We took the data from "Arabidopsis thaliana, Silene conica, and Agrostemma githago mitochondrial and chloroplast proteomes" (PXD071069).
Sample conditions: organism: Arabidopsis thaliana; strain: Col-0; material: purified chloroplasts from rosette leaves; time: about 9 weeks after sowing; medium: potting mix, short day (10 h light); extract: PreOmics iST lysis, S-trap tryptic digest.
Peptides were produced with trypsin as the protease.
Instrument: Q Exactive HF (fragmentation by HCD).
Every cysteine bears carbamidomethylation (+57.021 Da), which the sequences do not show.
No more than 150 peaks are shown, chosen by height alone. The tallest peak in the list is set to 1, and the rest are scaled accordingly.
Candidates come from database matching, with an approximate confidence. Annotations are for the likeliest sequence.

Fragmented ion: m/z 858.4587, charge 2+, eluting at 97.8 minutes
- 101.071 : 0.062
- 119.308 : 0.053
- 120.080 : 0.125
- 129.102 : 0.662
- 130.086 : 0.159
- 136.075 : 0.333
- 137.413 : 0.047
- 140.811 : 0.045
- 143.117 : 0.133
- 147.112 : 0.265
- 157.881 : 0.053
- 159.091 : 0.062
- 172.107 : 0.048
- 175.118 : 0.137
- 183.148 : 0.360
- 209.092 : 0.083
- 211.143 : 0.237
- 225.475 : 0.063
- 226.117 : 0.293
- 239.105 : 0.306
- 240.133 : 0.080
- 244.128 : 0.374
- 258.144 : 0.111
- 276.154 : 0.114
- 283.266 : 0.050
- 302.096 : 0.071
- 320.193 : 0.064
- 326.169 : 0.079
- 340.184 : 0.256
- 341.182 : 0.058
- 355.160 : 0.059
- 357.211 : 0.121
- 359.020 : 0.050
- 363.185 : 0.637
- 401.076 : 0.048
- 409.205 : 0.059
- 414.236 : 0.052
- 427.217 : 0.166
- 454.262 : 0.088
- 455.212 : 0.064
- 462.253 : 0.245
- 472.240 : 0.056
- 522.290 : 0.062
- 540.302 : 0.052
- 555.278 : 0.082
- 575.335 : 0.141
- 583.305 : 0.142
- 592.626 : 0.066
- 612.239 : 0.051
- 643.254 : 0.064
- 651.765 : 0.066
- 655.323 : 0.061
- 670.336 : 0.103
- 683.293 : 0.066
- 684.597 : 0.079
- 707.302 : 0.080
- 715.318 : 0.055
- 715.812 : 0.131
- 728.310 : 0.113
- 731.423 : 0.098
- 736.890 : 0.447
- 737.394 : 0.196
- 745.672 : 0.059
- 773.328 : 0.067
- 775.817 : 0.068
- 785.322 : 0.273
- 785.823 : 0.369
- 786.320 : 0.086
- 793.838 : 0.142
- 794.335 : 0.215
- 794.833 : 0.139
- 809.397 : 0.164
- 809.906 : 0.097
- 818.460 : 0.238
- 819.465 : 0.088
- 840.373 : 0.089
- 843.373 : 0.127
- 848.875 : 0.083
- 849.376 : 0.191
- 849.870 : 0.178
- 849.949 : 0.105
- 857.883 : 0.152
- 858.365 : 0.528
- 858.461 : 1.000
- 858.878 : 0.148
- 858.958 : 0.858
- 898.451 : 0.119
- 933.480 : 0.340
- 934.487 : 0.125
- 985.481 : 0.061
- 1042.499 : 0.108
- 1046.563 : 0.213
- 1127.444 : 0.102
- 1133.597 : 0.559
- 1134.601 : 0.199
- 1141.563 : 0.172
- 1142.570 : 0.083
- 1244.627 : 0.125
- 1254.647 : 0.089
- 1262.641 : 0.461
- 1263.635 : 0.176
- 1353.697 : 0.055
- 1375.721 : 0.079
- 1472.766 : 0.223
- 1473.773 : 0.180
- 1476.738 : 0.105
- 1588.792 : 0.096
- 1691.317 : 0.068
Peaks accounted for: 147.112 = y1 +K; 276.154 = y2 +E; 363.185 = y3 +S; 462.253 = y4 +V; 575.335 = y5 +L; 731.423 = y7 +GV; 818.460 = y8 +S; 933.480 = y9 +D; 1046.563 = y10 +I; 1133.597 = y11 +S; 1262.641 = y12 +E; 1375.721 = y13 +L; 1472.766 = y14 +P; 736.890 = y14++; 244.128 = b2 +KD; 341.182 = b3 +P; 454.262 = b4 +L; 583.305 = b5 +E; 670.336 = b6 +S; 898.451 = b8 +ID; 985.481 = b9 +S; 1042.499 = b10 +G; 1141.563 = b11 +V; 1254.647 = b12 +L; 129.102 = y1-H2O; 130.086 = y1-NH3; 258.144 = y2-H2O; 1244.627 = y12-H2O; 226.117 = b2-H2O; 183.148 = int PL-CO; 211.143 = int PL; 326.169 = int DPL; 340.184 = int PLE; 357.211 = int SGVL; 427.217 = int PLES; 455.212 = int DPLE; 540.302 = int PLESI; 655.323 = int PLESID; 737.394 = y14++ iso1; 819.465 = y8 iso1; 934.487 = y9 iso1; 1134.601 = y11 iso1; 1142.570 = b11 iso1; 1263.635 = y12 iso1; 1473.773 = y14 iso1
Candidate: KDPLESIDSGVLVSEK, 0.99
Modified residues: none
Elemental formula: C74H126N18O28
Calculated mass: 1714.8989 Da
Share of listed intensity explained: 52%
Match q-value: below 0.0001
Precursor neutral mass: 1714.903 Da
Order taken from the database: K1-D2